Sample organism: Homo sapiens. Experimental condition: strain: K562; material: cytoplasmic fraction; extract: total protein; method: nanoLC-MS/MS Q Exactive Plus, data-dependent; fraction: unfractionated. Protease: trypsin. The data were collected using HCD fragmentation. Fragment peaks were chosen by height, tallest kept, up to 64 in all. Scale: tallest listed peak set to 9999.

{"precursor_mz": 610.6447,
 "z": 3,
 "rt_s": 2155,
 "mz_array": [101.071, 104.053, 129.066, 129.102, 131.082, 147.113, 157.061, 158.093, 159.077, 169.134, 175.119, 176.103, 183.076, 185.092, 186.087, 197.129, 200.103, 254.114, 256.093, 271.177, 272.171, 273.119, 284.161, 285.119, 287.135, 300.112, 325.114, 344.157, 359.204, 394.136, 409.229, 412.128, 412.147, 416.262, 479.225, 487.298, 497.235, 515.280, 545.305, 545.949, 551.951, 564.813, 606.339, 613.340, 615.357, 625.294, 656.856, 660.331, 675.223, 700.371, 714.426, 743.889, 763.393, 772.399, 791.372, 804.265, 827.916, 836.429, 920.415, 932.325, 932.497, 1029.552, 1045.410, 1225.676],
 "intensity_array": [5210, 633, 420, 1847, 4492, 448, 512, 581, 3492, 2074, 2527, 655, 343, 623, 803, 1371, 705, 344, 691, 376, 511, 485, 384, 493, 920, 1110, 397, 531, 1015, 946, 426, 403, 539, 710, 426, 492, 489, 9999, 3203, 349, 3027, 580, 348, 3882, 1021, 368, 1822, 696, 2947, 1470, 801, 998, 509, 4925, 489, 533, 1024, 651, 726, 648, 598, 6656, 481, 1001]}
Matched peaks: [(175.119, "y1"), (272.171, "y2"), (359.204, "y3"), (487.298, "y4"), (615.357, "y5"), (714.426, "y6"), (932.497, "y8"), (1029.552, "y9"), (515.280, "y9++"), (564.813, "y10++"), (1225.676, "y11"), (613.340, "y11++"), (656.856, "y12++"), (700.371, "y13++"), (743.889, "y14++"), (772.399, "y15++"), (836.429, "y16++"), (159.077, "b2"), (287.135, "b3"), (344.157, "b4"), (158.093, "y1-NH3"), (763.393, "y15-H2O++"), (827.916, "y16-NH3++"), (131.082, "a2"), (169.134, "int PV-CO"), (185.092, "int SP"), (186.087, "int QG"), (197.129, "int PV"), (200.103, "int AQ"), (273.119, "int QGS"), (284.161, "int SPV"), (101.071, "immonium Q"), (104.053, "immonium M")]
Proposed sequence: SAQGSSSPVPSMVQKSPR
Est. probability: 99%
Competing matches: none
Modifications: none | Formula: C75H128N24O27S | Mass error: +1.2 ppm | Source protein: Nuclear pore complex protein Nup214 (NUP214, P35658) | Position in protein: 651-668 | Organism: Homo sapiens | Measured neutral mass: 1828.912 Da | Order not fixed by the main ion series: S1-A2, S11-M12